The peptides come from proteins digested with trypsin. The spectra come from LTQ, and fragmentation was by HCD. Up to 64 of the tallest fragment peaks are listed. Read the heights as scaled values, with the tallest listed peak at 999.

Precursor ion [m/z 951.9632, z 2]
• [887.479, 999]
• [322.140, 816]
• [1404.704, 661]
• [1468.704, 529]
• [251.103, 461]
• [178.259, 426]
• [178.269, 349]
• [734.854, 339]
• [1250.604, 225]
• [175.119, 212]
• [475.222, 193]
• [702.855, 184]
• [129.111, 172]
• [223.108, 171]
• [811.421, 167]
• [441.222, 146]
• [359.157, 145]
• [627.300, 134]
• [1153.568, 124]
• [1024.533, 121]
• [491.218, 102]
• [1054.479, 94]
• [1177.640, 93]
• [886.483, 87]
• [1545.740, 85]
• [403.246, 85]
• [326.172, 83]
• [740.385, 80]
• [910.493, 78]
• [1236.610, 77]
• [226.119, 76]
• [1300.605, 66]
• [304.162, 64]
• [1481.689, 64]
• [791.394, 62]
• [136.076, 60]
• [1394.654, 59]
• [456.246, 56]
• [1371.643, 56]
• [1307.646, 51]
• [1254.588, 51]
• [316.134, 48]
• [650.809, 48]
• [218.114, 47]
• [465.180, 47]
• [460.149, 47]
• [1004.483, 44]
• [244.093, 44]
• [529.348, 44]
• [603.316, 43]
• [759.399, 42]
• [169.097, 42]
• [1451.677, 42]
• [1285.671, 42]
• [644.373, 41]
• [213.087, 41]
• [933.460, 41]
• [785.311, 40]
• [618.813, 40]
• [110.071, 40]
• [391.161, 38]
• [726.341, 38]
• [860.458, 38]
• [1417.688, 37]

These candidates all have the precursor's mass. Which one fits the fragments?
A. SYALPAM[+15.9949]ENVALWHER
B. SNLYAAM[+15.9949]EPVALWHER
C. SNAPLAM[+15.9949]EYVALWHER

A

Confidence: confident
Explained peaks:
110.071 → H immonium
136.076 → Y immonium
169.097 → internal PA
175.119 → y1
223.108 → a2
244.093 → internal EN
251.103 → b2
304.162 → y2
316.134 → internal PAM[+15.9949]
322.140 → b3
441.222 → y3
603.316 → b6
618.813 → y10-CH4SO²⁺
627.300 → y4
650.809 → y10²⁺
702.855 → y12-CH4SO²⁺
726.341 → y12-NH3²⁺
734.854 → y12²⁺
740.385 → y5
759.399 → y13-CH4SO²⁺
791.394 → y13²⁺
811.421 → y6
910.493 → y7
1024.533 → y8
1153.568 → y9
1236.610 → y10-CH4SO
1300.605 → y10
1307.646 → y11-CH4SO
1371.643 → y11
1404.704 → y12-CH4SO
1451.677 → y12-NH3
1468.704 → y12